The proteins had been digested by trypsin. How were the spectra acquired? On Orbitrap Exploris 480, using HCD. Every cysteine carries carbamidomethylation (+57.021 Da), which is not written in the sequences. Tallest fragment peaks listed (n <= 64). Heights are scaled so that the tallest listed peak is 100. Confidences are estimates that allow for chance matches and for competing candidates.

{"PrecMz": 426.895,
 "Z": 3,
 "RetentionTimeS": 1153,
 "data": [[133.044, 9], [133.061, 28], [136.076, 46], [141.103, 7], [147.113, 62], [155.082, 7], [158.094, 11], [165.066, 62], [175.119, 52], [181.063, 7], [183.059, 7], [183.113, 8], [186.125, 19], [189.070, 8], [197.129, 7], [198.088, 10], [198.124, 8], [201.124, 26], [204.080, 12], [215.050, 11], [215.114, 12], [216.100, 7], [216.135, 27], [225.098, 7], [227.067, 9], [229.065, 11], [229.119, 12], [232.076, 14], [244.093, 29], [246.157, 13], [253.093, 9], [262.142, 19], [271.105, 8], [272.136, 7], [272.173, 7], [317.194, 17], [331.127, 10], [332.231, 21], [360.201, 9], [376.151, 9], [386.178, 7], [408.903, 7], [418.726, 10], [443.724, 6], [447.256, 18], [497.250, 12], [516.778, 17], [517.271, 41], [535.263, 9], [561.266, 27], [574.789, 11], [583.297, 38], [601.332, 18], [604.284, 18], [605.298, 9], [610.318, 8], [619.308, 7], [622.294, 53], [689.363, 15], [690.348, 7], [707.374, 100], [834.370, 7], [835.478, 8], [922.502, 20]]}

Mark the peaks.
  147.113 y1
  332.231 y3
  447.256 y4
  610.318 y5
  707.374 y6
  835.478 y7
  922.502 y8
  583.297 y10^2
  229.119 b2
  689.363 y6-H2O
  690.348 y6-NH3
  516.778 y9-H2O^2
  517.271 y9-NH3^2
  574.789 y10-NH3^2
  201.124 a2
  331.127 internal-DQS
  376.151 internal-PYD
  561.266 internal-PYDGK
  136.076 Imm-Y

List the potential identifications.
IDQSKPYDGKK (confidence 0.99)

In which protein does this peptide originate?
Myosin heavy chain, muscle (A0A8R2LWZ0), residues 27 to 37; number of other genes with the same peptide: 28.

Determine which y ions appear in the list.
y1, y3, y4, y5, y6, y7, y8 and y10.

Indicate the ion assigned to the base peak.
The peak at m/z 707.374 is y6: the last 6 residues (PYDGKK), charge 1+.